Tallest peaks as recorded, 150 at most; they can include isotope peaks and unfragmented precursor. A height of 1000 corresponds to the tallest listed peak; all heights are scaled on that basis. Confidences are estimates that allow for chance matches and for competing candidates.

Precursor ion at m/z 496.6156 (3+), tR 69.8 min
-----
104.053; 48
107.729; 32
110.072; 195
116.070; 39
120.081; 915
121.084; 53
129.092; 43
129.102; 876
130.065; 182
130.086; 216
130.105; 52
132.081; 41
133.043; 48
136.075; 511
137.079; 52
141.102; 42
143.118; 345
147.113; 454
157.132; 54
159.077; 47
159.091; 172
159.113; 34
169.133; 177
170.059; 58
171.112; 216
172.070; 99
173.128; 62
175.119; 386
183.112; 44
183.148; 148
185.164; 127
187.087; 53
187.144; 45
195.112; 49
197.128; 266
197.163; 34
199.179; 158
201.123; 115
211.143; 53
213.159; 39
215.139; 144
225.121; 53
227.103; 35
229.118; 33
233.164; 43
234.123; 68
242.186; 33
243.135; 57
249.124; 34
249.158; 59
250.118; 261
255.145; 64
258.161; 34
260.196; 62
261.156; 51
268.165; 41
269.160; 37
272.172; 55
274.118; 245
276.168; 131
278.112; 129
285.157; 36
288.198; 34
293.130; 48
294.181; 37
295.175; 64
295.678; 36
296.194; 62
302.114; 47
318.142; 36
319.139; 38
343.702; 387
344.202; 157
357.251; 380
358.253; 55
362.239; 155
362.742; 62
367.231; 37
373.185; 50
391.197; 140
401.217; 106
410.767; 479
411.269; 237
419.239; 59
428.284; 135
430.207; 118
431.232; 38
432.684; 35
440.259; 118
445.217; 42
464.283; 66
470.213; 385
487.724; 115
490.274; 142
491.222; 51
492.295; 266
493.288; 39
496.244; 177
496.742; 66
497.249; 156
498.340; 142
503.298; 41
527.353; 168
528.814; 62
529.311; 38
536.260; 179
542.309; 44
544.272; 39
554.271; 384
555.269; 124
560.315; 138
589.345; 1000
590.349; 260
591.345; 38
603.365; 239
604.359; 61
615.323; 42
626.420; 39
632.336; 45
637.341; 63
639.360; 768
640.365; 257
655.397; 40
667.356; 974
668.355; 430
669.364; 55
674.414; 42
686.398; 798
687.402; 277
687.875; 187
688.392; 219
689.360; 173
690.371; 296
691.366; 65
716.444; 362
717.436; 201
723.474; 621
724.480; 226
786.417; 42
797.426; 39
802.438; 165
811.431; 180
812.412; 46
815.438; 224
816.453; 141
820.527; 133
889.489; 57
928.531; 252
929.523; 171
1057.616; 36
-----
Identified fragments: 120.081 -> imm F; 121.084 -> imm F M+1; 143.118 -> a2; 171.112 -> b2; 175.119 -> y1; 268.165 -> int PGL; 285.157 -> b3; 295.175 -> y5^2; 295.678 -> y5^2 M+1; 319.139 -> int GNF; 343.702 -> y6^2; 344.202 -> y6^2 M+1; 490.274 -> b9-NH3^2; 492.295 -> y4; 503.298 -> int NFKI; 528.814 -> y9^2; 529.311 -> y9^2 M+1; 542.309 -> b5-H2O; 560.315 -> b5; 589.345 -> y5; 590.349 -> y5 M+1; 655.397 -> b6-H2O; 686.398 -> y6; 687.402 -> y6 M+1; 687.875 -> y12^2; 797.426 -> y7-H2O; 802.438 -> b7; 815.438 -> y7; 928.531 -> y8
What it could be:
- IGNFKIEPPGLFR, probability 0.99
Mods: none
Elemental formula: C71H110N18O17
Calculated mass: 1486.8296 Da
Explained intensity: 28%
Precursor neutral mass: 1486.825 Da
Order taken from the database: G10-F12
Further peaks fit a co-eluting peptide: RYFSLPPVVAPLK, 3+, precursor 496.30. Ions: 147.113 -> y1; 260.196 -> y2; 357.251 -> y3; 428.284 -> y4; 527.353 -> y5; 554.271 -> b4; 626.420 -> y6; 667.356 -> b5; 723.474 -> y7; 820.527 -> y8

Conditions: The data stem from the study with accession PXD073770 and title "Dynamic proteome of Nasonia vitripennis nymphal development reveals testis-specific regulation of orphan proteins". The specimen is from Nasonia vitripennis. The protease used was trypsin. These spectra were measured on Q Exactive HF.